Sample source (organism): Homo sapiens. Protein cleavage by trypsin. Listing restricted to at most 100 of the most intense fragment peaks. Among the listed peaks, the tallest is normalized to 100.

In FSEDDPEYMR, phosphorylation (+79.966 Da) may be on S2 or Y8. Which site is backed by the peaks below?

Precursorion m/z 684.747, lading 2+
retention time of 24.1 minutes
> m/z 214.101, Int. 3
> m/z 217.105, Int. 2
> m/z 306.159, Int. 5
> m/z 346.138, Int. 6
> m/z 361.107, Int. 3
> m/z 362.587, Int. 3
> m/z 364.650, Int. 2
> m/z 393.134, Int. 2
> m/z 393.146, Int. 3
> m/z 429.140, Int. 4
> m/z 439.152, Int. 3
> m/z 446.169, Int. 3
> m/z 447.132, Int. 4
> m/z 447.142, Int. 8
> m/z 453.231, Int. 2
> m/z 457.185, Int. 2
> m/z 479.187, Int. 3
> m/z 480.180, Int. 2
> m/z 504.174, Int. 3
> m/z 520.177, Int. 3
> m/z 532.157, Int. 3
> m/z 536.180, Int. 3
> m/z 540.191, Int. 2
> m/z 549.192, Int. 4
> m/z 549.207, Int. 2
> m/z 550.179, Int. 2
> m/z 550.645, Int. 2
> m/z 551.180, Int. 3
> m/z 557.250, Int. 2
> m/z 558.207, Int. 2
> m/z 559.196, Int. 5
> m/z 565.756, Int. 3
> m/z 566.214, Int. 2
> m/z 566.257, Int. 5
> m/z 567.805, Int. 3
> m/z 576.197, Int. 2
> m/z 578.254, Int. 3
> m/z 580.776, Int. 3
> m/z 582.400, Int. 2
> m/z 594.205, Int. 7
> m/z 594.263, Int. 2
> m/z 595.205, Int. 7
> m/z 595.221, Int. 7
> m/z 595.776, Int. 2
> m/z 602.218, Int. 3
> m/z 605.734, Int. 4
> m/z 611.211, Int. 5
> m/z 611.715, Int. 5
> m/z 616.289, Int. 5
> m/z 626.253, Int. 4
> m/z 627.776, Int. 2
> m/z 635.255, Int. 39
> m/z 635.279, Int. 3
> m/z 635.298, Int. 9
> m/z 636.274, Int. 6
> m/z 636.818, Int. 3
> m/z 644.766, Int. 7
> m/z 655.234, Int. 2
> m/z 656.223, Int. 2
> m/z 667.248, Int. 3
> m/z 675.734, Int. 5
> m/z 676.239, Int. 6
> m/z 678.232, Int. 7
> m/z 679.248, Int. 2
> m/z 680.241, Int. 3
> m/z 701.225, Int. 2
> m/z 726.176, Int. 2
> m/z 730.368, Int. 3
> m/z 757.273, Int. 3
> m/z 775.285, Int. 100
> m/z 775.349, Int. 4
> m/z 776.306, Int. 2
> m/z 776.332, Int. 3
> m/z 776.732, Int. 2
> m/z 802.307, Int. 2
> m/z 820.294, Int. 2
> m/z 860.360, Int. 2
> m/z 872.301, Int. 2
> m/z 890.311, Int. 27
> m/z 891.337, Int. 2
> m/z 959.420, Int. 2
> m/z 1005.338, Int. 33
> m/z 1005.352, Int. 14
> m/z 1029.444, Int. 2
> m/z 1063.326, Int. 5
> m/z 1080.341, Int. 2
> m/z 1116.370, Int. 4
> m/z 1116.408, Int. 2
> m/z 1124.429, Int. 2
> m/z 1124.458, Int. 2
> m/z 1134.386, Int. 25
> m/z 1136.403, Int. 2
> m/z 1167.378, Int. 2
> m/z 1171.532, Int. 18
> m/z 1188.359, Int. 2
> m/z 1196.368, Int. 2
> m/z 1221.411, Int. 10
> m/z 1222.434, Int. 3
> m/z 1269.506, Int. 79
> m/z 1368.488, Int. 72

Y8 fits y5 at 775.285, y6 at 890.311 and y7 at 1005.338; the alternative, S2, fails to. The modification is placed on Y8, which gives FSEDDPEY[Phospho]MR.

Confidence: 99%
Annotation: y2 at 306.16, b3-H2O at 346.14, y3-NH3 at 532.16, y3 at 549.19, a5 at 566.21, b5-H2O at 576.20, b5 at 594.21, y9²⁺ at 611.21, y9²⁺+i at 611.72, parent-H2O²⁺ at 675.73, parent-NH3²⁺ at 676.24, y4 at 678.23, y5-H2O at 757.27, y5 at 775.29, b7 at 820.29, y6-H2O at 872.30, y6 at 890.31, y7 at 1005.34, b8 at 1063.33, y8-H2O at 1116.37, y8 at 1134.39, y9 at 1221.41, parent at 1368.49